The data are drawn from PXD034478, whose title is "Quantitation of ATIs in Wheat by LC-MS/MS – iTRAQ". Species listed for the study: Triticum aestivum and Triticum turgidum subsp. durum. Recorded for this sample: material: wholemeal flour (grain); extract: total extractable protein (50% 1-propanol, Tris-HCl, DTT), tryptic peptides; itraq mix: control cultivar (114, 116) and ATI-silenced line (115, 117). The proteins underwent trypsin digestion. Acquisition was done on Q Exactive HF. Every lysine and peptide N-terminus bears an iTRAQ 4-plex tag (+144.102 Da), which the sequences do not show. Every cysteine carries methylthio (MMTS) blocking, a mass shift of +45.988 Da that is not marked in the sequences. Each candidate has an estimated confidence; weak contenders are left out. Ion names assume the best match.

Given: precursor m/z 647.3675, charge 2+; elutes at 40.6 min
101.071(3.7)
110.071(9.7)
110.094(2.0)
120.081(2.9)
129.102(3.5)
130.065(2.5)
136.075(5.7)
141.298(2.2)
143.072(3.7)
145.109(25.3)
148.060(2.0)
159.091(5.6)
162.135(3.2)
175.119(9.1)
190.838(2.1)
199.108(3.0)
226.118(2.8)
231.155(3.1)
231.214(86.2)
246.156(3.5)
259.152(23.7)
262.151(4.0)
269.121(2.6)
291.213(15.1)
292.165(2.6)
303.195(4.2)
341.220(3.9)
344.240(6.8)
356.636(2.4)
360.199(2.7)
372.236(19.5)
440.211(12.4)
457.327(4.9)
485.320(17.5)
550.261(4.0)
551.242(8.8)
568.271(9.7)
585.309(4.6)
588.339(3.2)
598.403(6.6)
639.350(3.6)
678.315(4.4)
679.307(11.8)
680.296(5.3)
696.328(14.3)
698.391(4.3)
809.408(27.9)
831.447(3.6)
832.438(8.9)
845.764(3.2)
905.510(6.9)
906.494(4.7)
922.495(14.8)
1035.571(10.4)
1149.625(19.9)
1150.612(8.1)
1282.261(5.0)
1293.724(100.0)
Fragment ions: y1 +K = 291.213 | y2 +C = 440.211 | y3 +Q = 568.271 | y4 +Q = 696.328 | y5 +L = 809.408 | y6 +L = 922.495 | y7 +I = 1035.571 | b1 +N = 259.152 | b2 +I = 372.236 | b3 +L = 485.320 | b4 +L = 598.403 | y3-H2O = 550.261 | y3-NH3 = 551.242 | y4-H2O = 678.315 | y4-NH3 = 679.307 | a1 = 231.155 | a2 = 344.240 | a3 = 457.327 | prec = 1293.724 | imm. Q = 101.071 | intact tag = 145.109
Putative peptide: NILLQQCK 50% or NLLLQQCK 50%
Measured neutral mass: 1292.720 Da